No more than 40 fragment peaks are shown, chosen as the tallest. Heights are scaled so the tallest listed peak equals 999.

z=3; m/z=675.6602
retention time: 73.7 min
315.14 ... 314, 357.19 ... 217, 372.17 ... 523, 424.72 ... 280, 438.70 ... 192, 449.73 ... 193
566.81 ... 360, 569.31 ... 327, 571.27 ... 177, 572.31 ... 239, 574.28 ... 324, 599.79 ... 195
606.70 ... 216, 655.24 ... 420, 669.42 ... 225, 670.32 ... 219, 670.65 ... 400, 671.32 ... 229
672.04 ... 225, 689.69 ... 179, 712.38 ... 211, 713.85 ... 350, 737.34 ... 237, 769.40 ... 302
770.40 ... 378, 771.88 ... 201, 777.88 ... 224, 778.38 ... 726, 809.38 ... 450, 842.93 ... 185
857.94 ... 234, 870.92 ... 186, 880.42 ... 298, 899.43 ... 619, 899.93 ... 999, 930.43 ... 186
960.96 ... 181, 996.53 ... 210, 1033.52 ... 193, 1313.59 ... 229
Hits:
1) NLGWQIDDSVQDALHWK (secure, 99%)
Formula: C91H133N25O28
Backbone bonds with an ion: 8 of 16
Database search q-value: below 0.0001
Protein: F-box/WD repeat-containing protein 2 (FBXW2, Q9UKT8)
Protein positions: 104-120
Organism: Homo sapiens
Neutral mass: 2023.959 Da
Stretches of unproven order: N1-L2, D8-S9, V10-Q11, D12-K17
Ion assignments:
315.14 ... 314 none, 357.19 ... 217 none, 372.17 ... 523 int. GWQ, 424.72 ... 280 none, 438.70 ... 192 none, 449.73 ... 193 none
566.81 ... 360 none, 569.31 ... 327 none, 571.27 ... 177 none, 572.31 ... 239 none, 574.28 ... 324 none, 599.79 ... 195 y10^2+
606.70 ... 216 none, 655.24 ... 420 none, 669.42 ... 225 none, 670.32 ... 219 none, 670.65 ... 400 none, 671.32 ... 229 none
672.04 ... 225 none, 689.69 ... 179 none, 712.38 ... 211 b6, 713.85 ... 350 y12^2+, 737.34 ... 237 none, 769.40 ... 302 y6
770.40 ... 378 none, 771.88 ... 201 none, 777.88 ... 224 y13^2+, 778.38 ... 726 none, 809.38 ... 450 none, 842.93 ... 185 none
857.94 ... 234 none, 870.92 ... 186 y14^2+, 880.42 ... 298 y7-NH3, 899.43 ... 619 y15^2+, 899.93 ... 999 y15^2+ isotope, 930.43 ... 186 none
960.96 ... 181 none, 996.53 ... 210 y8, 1033.52 ... 193 none, 1313.59 ... 229 y11

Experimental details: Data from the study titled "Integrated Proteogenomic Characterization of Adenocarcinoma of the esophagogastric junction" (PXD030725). Organism: Homo sapiens. Sample details: material: esophagogastric junction tissue. enzyme=trypsin. Source instrument: autoflex.